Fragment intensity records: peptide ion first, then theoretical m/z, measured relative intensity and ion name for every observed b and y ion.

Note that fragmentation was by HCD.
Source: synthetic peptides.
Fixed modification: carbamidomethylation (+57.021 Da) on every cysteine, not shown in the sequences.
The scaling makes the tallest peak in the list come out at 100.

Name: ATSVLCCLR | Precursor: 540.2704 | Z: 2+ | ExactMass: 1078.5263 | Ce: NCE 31
# m/z	norm. int.	label
173.092	15	b2
175.119	7	y1
260.124	2	b3
288.203	3	y2
304.636	1	y4^2
359.193	3	b4
361.178	15	y5^2
410.712	1	y6^2
448.234	13	y3
472.277	1	b5
608.264	64	y4
721.348	100	y5
820.417	26	y6
907.449	62	y7
1008.497	2	y8
//

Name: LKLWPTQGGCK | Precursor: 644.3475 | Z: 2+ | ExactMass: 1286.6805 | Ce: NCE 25
# m/z	norm. int.	label
147.113	2	y1
242.186	37	b2
307.143	1	y2
355.270	21	b3
364.165	1	y3
374.176	1	y7^2
421.186	4	y4
467.216	2	y8^2
523.758	2	y9^2
541.350	25	b4
549.245	2	y5
587.805	17	y10^2
638.402	1	b5
650.293	4	y6
739.450	1	b6
747.345	100	y7
867.509	1	b7
933.425	49	y8
981.552	1	b9
1046.509	57	y9
1141.582	2	b10
//

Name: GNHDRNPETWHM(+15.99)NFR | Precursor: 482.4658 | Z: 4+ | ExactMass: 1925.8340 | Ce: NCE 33
# m/z	norm. int.	label
172.072	20	b2
175.119	38	y1
290.633	15	b5^2
309.131	10	b3
322.187	22	y2
347.654	40	b6^2
360.666	35	y5^2
396.181	9	b7^2
403.179	11	b10^3
411.854	19	y9^3
436.230	100	y3
448.866	17	b11^3
453.706	39	y6^2
460.702	28	b8^2
504.229	17	y7^2
511.226	30	b9^2
540.244	42	y12^3
580.259	25	b5
583.266	81	y4
585.930	29	y13^3
617.277	23	y9^2
694.302	31	b6
720.325	29	y5
920.397	6	b8
1021.445	7	b9
//